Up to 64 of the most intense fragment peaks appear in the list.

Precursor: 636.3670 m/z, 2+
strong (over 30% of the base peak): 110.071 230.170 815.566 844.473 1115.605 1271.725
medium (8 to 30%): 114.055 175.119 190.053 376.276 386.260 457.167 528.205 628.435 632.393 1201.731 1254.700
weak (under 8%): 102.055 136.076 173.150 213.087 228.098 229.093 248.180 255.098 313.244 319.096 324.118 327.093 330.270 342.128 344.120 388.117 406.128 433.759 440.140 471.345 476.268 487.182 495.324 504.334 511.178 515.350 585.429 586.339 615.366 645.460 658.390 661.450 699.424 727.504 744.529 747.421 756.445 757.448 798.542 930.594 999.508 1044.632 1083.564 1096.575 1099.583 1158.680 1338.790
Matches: {"(ac)-ANNDAVLK(tmt)R": "99%"}
Mods: acetylation on the N-terminus and a TMT 6/10/11-plex tag on K8
Chemical formula: C51[13C]4H95N16[15N]O17
Calculated mass: 1270.7196 Da
Explained intensity: 49%
Protein match: Aminoacyl tRNA synthase complex-interacting multifunctional protein 1 (AIMP1, Q12904)
Residues: 2-10
Organism: Homo sapiens
Precursor neutral mass: 1270.719 Da
Annotation:
* 175.119 = y1 +R
* 645.460 = y3 +LK(tmt)
* 744.529 = y4 +V
* 815.566 = y5 +A
* 930.594 = y6 +D
* 1044.632 = y7 +N
* 1158.680 = y8 +N
* 114.055 = b1 +(ac)-A
* 228.098 = b2 +N
* 457.167 = b4 +ND
* 528.205 = b5 +A
* 515.350 = y2-NH3
* 628.435 = y3-NH3
* 727.504 = y4-NH3
* 798.542 = y5-NH3
* 440.140 = b4-NH3
* 511.178 = b5-NH3
* 1271.725 = parent
* 344.120 = int. NND
* 230.170 = intact tag

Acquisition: The sample was prepared from Homo sapiens. The sample: material: esophageal biopsy; multiplexed: Barrett's esophagus, paired adjacent normal and non-Barrett's control biopsies. Enzymatic digestion was performed using trypsin. Run on Q Exactive HF-X. Note that fragments of known charge are reported as if singly charged.